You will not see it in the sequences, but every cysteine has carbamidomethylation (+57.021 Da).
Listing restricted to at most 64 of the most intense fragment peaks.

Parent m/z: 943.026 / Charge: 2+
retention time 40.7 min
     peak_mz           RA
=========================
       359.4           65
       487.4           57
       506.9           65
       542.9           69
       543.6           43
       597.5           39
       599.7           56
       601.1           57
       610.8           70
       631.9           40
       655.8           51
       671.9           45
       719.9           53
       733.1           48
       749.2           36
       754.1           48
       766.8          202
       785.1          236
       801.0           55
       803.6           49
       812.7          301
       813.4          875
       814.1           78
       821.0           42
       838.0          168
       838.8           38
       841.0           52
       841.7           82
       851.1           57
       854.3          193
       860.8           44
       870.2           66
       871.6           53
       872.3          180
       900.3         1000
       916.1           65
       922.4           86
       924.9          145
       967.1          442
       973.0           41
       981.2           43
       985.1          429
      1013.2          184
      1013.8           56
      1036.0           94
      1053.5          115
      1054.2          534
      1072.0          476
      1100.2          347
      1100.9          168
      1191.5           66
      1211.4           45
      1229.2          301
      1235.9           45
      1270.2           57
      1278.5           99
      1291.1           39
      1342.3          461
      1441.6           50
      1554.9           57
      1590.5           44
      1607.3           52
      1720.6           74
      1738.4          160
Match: ALGSDVLESLSPTQQVIK [99%]
Chemical formula: C82H141N21O29 | Calculated mass: 1884.0204 Da | Matched intensity: 62% | Cleavages seen: 9 of 17 | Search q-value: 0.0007 | Source protein: Signal recognition particle protein (ffh, A0A2T5IAF9) | Taxon: Trichococcus patagoniensis | Precursor neutral mass: 1884.037 Da | Order not shown by the fragments: A1-D5, P12-T13, Q14-I17
Annotated peaks:
y9++ 506.9
b6+ 542.9
b8+ 785.1
y7+ 813.4
y16-H2O++ 841.7
b9-H2O+ 854.3
b9+ 872.3
y8+ 900.3
b10-H2O+ 967.1
b10+ 985.1
y9+ 1013.2
b11-H2O+ 1054.2
y10+ 1100.2
y11-H2O+ 1211.4
y11+ 1229.2
b13+ 1270.2
y12+ 1342.3
y13+ 1441.6
b17-H2O+ 1720.6
b17+ 1738.4

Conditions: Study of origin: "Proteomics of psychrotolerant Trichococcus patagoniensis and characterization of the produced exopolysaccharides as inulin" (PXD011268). Organism(s): Trichococcus patagoniensis. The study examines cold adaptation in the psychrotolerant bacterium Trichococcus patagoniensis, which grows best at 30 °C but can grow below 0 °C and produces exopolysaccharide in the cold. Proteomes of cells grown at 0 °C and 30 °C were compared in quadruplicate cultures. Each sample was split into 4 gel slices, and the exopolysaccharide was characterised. Sample details: strain: DSM 18806T; material: cells; treatment: growth at 0 °C; extract: French press lysate, in-gel tryptic digest; fraction: gel slice b. Proteins were digested with trypsin. Fragmentation by CID; spectra measured on LTQ Orbitrap. Low-resolution MS/MS; allow 0.5 m/z on fragment masses.